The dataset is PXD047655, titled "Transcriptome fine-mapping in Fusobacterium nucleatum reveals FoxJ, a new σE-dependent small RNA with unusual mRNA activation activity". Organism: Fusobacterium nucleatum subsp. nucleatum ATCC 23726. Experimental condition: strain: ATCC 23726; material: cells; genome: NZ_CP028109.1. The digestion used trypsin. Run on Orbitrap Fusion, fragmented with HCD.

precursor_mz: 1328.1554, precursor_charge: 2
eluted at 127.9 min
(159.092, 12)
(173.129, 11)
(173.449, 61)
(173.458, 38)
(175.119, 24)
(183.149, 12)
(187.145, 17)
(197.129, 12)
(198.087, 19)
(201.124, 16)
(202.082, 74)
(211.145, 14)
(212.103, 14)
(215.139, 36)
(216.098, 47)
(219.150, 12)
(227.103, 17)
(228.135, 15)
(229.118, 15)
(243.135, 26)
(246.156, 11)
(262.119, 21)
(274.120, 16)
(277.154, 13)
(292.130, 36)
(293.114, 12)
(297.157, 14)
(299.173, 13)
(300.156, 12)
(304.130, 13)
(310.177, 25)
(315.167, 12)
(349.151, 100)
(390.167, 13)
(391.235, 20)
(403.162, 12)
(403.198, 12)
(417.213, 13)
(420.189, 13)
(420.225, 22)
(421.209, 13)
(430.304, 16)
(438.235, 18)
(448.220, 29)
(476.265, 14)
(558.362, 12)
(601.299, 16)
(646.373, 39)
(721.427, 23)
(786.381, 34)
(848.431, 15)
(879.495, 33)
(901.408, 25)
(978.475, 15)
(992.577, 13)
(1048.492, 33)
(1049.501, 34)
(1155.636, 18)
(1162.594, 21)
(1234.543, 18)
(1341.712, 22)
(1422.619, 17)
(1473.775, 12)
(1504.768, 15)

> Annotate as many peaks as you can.
202.082 (b2), 299.173 (internal-QGI), 349.151 (b3), 420.225 (a4), 430.304 (y4), 448.220 (b4), 558.362 (y5), 721.427 (y6), 879.495 (y8), 992.577 (y9), 1155.636 (y10), 1341.712 (y12), 1504.768 (y13)

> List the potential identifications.
SNFVITC(cam)ESLYADYLGTYQGIIK
Match probability: 99%

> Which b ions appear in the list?
b2, b3 and b4.